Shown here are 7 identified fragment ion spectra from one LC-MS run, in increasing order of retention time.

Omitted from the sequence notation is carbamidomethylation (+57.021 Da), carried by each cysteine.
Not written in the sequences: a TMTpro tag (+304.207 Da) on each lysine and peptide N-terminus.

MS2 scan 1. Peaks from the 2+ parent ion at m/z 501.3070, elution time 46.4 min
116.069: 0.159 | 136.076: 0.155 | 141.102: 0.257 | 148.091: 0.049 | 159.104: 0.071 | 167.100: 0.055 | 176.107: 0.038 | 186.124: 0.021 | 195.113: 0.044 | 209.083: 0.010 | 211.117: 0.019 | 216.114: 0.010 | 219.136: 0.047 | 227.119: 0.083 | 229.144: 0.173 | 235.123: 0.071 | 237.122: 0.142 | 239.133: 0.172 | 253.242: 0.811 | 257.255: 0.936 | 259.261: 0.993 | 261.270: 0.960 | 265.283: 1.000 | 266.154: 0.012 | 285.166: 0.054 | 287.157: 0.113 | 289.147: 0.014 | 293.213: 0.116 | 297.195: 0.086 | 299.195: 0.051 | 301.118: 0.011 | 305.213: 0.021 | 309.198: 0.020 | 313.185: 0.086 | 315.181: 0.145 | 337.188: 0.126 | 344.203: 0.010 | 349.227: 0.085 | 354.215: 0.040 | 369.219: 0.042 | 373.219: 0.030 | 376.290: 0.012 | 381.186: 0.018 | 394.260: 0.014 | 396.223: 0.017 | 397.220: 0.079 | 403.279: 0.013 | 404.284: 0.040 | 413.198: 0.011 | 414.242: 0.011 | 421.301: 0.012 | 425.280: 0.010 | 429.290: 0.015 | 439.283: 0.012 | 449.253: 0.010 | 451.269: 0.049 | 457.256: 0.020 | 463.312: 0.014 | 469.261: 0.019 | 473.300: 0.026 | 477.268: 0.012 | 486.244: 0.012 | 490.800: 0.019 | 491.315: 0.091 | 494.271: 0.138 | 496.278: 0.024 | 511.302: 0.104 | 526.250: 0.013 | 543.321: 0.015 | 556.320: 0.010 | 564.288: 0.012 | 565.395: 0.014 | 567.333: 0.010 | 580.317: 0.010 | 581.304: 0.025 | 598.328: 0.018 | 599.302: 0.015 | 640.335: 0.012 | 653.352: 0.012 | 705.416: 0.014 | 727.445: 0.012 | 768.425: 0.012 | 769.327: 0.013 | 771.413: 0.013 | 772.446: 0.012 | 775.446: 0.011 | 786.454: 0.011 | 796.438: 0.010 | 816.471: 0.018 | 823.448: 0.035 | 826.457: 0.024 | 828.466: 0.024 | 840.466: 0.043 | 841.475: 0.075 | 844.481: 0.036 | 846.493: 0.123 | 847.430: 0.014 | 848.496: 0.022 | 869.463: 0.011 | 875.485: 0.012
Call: VSPPAAR 0.90
Elemental formula: C38[13C]7H77N11[15N]2O12
Precursor error: +0.4 ppm
Cleavages seen: 3 of 6
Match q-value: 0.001
Fragment annotation: tag ion (305.21), a1 (376.29), y4-NH3 (397.22), b1 (404.28), y4 (414.24), a2 (463.31), b2-H2O (473.30), b2 (491.32), y5-NH3 (494.27), y5 (511.30), y6-H2O (580.32), y6-NH3 (581.30), y6 (598.33)

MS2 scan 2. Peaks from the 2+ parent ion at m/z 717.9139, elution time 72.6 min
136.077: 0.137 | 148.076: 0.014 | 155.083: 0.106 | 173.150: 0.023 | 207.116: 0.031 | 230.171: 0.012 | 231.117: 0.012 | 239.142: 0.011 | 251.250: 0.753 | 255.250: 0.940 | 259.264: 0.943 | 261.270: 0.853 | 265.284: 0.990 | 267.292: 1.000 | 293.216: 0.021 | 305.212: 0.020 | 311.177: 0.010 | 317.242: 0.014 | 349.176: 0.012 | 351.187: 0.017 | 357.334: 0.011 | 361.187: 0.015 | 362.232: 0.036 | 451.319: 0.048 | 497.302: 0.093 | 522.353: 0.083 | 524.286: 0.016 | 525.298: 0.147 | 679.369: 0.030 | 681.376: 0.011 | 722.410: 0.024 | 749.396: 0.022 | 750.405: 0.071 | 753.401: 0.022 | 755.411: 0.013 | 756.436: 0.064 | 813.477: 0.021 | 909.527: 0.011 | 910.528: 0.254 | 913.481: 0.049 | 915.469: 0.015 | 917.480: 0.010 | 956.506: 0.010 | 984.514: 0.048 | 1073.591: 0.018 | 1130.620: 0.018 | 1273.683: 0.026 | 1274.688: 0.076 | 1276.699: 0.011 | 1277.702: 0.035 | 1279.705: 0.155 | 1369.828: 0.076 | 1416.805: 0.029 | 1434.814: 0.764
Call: GYPGAYAK 0.90
Elemental formula: C55[13C]14H105N11[15N]4O17
Precursor error: -2.2 ppm
Cleavages seen: 7 of 7
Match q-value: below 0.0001
Fragment annotation: imm Y (136.08), tag ion (305.21), b1 (362.23), y1 (451.32), a2 (497.30), y2 (522.35), b2 (525.30), b4 (679.37), a5 (722.41), b5 (750.41), y5 (813.48), y6 (910.53), b6 (913.48), a7 (956.51), b7 (984.51), y7 (1073.59), precursor (1434.81)

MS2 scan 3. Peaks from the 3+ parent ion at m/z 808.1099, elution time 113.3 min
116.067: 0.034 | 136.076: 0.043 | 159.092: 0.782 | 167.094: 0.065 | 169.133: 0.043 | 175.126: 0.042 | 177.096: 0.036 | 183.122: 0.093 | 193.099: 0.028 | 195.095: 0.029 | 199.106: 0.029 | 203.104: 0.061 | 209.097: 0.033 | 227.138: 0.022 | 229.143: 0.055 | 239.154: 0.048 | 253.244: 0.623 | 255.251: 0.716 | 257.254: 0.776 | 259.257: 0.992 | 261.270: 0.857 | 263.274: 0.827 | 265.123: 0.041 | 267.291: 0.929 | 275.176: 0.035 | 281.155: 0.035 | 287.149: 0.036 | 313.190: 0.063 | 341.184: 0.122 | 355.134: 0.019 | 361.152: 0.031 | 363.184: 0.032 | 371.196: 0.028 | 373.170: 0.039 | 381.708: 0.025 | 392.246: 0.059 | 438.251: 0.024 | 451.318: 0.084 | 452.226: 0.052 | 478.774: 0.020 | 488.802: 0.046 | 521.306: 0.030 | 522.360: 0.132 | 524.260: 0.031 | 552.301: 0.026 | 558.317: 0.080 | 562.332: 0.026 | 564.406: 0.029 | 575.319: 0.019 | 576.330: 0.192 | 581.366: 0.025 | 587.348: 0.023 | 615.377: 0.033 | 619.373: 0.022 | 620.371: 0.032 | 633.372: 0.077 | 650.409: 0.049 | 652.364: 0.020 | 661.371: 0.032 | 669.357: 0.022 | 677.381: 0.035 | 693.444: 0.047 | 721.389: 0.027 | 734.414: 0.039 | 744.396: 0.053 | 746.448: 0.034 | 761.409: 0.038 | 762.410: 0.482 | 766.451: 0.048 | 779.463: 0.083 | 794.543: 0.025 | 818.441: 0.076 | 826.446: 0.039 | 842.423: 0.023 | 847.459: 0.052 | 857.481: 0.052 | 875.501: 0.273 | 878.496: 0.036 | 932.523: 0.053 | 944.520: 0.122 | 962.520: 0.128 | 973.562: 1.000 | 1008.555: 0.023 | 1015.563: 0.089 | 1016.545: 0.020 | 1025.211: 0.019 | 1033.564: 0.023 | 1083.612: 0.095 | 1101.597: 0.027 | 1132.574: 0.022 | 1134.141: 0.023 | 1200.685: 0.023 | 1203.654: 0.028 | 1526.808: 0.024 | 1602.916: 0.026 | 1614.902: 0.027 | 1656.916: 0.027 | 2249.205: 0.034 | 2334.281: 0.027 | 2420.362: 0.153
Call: SPSWISASVTEPPEQAK 0.99
Elemental formula: C96[13C]14H174N22[15N]4O34
Precursor error: +1.7 ppm
Cleavages seen: 12 of 16
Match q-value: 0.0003
Fragment annotation: imm W (159.09), b1 (392.25), y1 (451.32), y6-NH3 2+ (478.77), y2 (522.36), b3-H2O (558.32), b3 (576.33), y3 (650.41), a4 (734.41), b4-H2O (744.40), b4 (762.41), y4 (779.46), b5-H2O (857.48), b5 (875.50), b6-H2O (944.52), b6 (962.52), y6 (973.56), b7-H2O (1015.56), b7 (1033.56), y8 (1203.65)

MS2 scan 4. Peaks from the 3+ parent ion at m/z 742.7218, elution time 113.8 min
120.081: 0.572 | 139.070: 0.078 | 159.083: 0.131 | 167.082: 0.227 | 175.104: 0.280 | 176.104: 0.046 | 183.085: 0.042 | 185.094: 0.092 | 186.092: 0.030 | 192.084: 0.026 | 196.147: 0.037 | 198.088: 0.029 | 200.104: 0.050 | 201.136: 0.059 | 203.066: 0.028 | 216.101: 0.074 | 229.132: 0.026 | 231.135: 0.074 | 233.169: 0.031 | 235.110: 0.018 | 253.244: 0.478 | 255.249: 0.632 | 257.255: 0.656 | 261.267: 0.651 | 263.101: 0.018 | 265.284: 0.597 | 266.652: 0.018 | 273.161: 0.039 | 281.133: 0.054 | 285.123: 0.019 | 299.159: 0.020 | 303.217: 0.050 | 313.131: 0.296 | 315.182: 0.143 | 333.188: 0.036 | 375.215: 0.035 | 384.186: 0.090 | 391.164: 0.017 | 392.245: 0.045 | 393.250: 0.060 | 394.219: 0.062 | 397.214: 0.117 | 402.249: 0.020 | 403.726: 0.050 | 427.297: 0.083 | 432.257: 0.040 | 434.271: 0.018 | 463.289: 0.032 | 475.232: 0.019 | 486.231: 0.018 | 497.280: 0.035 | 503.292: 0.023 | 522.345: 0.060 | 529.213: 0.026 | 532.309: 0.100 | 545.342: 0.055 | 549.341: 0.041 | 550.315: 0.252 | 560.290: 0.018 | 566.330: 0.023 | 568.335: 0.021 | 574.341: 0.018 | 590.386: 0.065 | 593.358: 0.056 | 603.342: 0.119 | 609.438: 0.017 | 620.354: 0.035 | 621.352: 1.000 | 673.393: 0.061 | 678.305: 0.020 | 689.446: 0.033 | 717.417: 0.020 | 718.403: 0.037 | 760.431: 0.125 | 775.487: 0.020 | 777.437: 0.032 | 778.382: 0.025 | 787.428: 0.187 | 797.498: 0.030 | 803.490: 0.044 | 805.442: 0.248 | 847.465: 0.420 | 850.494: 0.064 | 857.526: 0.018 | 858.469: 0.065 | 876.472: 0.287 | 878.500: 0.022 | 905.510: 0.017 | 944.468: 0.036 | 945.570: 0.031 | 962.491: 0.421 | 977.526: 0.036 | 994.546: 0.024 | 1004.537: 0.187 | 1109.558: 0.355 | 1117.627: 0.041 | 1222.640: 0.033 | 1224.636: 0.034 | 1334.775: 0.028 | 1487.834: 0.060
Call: SASAPSAQLFDSSQLVSAR 0.90
Elemental formula: C89[13C]7H157N25[15N]2O33
Precursor error: -7.9 ppm
Cleavages seen: 16 of 18
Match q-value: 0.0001
Fragment annotation: imm F (120.08), int. PS-H2O (167.08), int. PS (185.09), int. AQ (200.10), int. DS (203.07), y2-NH3 (229.13), int. FD-CO (235.11), int. FD (263.10), y3-H2O (315.18), y3 (333.19), int. PSAQ (384.19), b1 (392.25), y4 (432.26), b2 (463.29), b3-H2O (532.31), y5 (545.34), b3 (550.32), a4 (593.36), b4-H2O (603.34), b4 (621.35), y6 (673.39), b5 (718.40), y7 (760.43), a6 (777.44), b6-H2O (787.43), b6 (805.44), y8 (847.47), b7-H2O (858.47), b7 (876.47), y9-H2O (944.47), y9 (962.49), b8 (1004.54), y10 (1109.56), b9 (1117.63), y11 (1222.64)

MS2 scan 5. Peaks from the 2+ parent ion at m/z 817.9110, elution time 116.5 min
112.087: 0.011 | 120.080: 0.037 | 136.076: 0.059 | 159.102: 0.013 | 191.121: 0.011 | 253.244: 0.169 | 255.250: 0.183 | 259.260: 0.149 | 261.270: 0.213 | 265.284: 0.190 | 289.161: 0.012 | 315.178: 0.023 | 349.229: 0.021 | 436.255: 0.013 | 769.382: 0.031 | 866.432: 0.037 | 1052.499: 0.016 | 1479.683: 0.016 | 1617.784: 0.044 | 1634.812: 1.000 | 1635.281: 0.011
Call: MFADYLATENR 0.90
Elemental formula: C66[13C]7H112N16[15N]2O22S
Precursor error: -1.2 ppm
Cleavages seen: 4 of 10
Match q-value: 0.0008
Fragment annotation: imm R-NH3 (112.09), imm F (120.08), imm Y (136.08), y2 (289.16), b1 (436.26), b4 (769.38), y7 (866.43), y9 (1052.50), precursor (1634.81)

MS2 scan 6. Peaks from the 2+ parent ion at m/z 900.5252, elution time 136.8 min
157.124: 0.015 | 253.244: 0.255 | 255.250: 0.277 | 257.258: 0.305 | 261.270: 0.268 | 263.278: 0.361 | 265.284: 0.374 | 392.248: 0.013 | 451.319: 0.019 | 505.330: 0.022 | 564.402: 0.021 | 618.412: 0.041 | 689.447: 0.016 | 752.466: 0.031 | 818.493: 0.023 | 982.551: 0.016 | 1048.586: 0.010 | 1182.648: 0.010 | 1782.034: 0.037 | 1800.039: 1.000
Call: SILAETEGMLK 0.90
Elemental formula: C67[13C]14H140N14[15N]4O24S
Precursor error: -0.1 ppm
Cleavages seen: 8 of 10
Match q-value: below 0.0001
Fragment annotation: b1 (392.25), y1 (451.32), b2 (505.33), y2 (564.40), b3 (618.41), b4 (689.45), y4 (752.47), b5 (818.49), y6 (982.55), b7 (1048.59), y8 (1182.65), precursor (1800.04)

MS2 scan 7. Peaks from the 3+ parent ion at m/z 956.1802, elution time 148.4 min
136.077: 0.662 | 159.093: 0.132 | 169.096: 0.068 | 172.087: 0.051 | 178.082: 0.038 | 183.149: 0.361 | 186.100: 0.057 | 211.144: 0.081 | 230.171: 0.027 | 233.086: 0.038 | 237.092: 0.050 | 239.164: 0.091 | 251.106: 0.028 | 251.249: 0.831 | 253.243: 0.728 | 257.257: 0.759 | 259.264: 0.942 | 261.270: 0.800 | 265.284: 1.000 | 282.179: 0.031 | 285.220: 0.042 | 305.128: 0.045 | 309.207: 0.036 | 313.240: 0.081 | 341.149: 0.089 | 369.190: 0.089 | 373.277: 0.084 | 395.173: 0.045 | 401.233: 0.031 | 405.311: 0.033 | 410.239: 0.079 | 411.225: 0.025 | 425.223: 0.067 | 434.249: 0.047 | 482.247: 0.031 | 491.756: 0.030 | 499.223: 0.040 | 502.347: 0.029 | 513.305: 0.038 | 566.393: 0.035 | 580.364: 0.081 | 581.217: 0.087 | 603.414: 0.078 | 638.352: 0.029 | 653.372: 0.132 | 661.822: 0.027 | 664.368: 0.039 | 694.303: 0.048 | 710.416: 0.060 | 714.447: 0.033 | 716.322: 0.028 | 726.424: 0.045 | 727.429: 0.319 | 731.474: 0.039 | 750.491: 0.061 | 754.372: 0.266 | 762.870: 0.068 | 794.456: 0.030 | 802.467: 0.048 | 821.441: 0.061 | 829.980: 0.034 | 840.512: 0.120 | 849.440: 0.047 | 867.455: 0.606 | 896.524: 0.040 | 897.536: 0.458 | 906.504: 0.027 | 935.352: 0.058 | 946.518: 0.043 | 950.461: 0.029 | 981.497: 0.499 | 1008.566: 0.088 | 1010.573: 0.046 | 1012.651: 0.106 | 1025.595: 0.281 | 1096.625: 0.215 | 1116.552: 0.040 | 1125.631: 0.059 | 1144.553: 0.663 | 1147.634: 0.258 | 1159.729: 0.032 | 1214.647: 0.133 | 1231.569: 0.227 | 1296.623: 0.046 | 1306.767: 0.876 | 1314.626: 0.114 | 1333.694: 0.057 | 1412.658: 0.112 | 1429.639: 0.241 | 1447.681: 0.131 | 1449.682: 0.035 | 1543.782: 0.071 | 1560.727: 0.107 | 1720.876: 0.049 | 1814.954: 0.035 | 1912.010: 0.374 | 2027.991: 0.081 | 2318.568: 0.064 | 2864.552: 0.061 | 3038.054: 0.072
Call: STCTINYSTDLPLAQGIKFE 0.99
Elemental formula: C115[13C]14H206N26[15N]4O40S
Precursor error: +3.8 ppm
Cleavages seen: 11 of 19
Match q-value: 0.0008
Fragment annotation: imm Y (136.08), int. PLA (282.18), int. PLAQ (410.24), y6 2+ (513.31), int. GIK (603.41), y3 (727.43), int. QGIK (731.47), b4 (754.37), y4 (840.51), b5-H2O (849.44), b5 (867.46), y5 (897.54), b6 (981.50), y6-NH3 (1008.57), y6 (1025.60), y7 (1096.63), b7 (1144.55), y9 (1306.77), b9-H2O (1314.63), b10-H2O (1429.64), b10 (1447.68)

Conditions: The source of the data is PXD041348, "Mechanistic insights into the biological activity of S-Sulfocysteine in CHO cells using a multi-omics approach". Species sampled: Cricetulus griseus. The sample: run type: fraction series; strain: CHO-K1 GS; material: cells; extract: tryptic peptides, high pH reversed-phase fraction; fraction: fraction 3. The proteins had been digested by trypsin. Measured on timsTOF Pro.